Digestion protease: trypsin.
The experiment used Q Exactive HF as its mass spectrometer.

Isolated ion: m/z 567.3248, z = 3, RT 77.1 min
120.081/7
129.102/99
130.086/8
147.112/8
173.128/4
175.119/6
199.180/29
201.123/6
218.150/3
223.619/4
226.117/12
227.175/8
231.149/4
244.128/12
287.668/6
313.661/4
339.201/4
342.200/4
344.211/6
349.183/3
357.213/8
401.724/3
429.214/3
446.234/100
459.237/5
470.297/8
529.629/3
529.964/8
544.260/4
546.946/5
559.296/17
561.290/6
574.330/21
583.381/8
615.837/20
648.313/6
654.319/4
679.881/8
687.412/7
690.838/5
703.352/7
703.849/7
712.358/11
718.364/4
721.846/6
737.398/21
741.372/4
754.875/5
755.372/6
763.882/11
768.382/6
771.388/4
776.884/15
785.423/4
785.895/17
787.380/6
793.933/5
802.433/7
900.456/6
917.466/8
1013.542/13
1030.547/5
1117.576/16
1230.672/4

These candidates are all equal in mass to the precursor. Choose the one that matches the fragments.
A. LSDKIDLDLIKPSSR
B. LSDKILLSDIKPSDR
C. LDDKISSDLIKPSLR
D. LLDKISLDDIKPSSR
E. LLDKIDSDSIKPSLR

D
Matched b and y ions by option: 12 for A, 6 for B, 2 for C, 25 for D and 13 for E.

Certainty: high, 99%
Marked peaks: 173.128 -> int IS-CO, 175.119 -> y1, 199.180 -> a2, 201.123 -> int IS, 223.619 -> y4²⁺, 227.175 -> b2, 244.128 -> int DK, 287.668 -> y5²⁺, 342.200 -> b3, 344.211 -> y6²⁺, 349.183 -> y3, 357.213 -> int LDK, 401.724 -> y7²⁺, 446.234 -> y4, 459.237 -> y8²⁺, 470.297 -> b4, 529.629 -> y14³⁺, 559.296 -> y10²⁺, 574.330 -> y5, 583.381 -> b5, 615.837 -> y11²⁺, 679.881 -> y12²⁺, 687.412 -> y6, 737.398 -> y13²⁺, 793.933 -> y14²⁺, 802.433 -> y7, 917.466 -> y8, 1013.542 -> b9, 1030.547 -> y9, 1117.576 -> y10, 1230.672 -> y11